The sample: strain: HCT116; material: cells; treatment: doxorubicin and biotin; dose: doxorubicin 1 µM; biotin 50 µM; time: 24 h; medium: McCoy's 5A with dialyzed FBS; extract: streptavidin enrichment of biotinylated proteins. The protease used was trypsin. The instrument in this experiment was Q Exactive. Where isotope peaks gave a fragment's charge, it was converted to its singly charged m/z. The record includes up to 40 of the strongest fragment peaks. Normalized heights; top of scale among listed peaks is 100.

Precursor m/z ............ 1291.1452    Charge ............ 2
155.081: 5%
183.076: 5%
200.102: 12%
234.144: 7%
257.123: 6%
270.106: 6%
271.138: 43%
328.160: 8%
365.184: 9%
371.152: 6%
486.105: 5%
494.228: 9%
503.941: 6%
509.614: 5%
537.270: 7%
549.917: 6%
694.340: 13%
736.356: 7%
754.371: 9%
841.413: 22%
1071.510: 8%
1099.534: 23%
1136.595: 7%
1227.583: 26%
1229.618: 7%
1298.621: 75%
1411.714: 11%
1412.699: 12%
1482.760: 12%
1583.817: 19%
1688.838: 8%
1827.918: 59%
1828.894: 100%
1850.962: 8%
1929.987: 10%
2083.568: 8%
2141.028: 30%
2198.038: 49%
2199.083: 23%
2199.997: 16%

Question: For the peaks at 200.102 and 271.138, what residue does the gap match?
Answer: The gap equals 71.036 and corresponds to alanine (A), which has a residue mass of 71.037.

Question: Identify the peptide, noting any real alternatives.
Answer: AQALGPDTPFTAIAGSEIFSLEMSK (confidence 0.99)

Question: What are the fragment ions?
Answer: 155.081 -> internal GP | 183.076 -> b2-NH3 | 200.102 -> b2 | 234.144 -> y2 | 270.106 -> internal GPD | 271.138 -> b3 | 365.184 -> y3 | 371.152 -> internal GPDT | 494.228 -> y4 | 694.340 -> y6 | 736.356 -> b8-H2O | 754.371 -> b8 | 841.413 -> y7 | 1099.534 -> b11 | 1227.583 -> y11 | 1298.621 -> y12 | 1411.714 -> b15 | 1482.760 -> y14 | 1827.918 -> y17 | 2141.028 -> y20 | 2198.038 -> y21 | 2199.083 -> b22-H2O

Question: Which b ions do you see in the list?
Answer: b2, b3, b8, b11 and b15.